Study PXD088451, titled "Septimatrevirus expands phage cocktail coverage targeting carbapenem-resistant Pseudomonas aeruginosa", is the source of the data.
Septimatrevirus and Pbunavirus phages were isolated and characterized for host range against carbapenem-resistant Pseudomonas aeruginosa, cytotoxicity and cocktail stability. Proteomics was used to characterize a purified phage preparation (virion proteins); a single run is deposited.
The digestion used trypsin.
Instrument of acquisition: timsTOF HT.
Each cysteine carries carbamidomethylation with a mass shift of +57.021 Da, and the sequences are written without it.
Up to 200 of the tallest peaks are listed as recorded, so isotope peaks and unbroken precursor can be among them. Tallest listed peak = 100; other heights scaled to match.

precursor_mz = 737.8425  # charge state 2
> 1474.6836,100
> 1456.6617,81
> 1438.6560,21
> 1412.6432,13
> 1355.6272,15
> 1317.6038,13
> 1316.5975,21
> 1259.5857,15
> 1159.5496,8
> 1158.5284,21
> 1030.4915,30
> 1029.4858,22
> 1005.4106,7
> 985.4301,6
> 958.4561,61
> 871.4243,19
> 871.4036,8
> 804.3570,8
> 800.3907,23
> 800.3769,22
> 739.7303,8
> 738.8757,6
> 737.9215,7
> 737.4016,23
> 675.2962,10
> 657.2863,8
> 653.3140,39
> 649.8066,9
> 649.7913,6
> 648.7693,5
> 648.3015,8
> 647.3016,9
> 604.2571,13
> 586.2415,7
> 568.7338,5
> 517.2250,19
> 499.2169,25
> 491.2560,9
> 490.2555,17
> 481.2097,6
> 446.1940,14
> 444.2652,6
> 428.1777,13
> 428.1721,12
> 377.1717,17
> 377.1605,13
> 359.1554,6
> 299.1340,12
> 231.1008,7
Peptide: TGGTEASAFYIDDK - near certain
Theoretical neutral mass: 1473.6624 Da | Precursor mass error: +5.5 ppm | Share of listed intensity explained: 52% | Backbone bonds with an ion: 10 of 13 | Observed mass: 1473.670 Da
Assignments: 377.1717 = y3, 490.2555 = y4, 653.3140 = y5, 800.3769 = y6, 871.4243 = y7, 958.4561 = y8, 1029.4858 = y9, 1158.5284 = y10, 1259.5857 = y11, 1316.5975 = y12, 446.1940 = b5, 517.2250 = b6, 604.2571 = b7, 675.2962 = b8, 985.4301 = b10, 359.1554 = y3-H2O, 649.7913 = y12-H2O++, 1355.6272 = y13-H2O, 299.1340 = b4-H2O, 428.1777 = b5-H2O, 499.2169 = b6-H2O, 586.2415 = b7-H2O, 657.2863 = b8-H2O, 804.3570 = b9-H2O, 647.3016 = a8, 491.2560 = y4 isotope, 1317.6038 = y12 isotope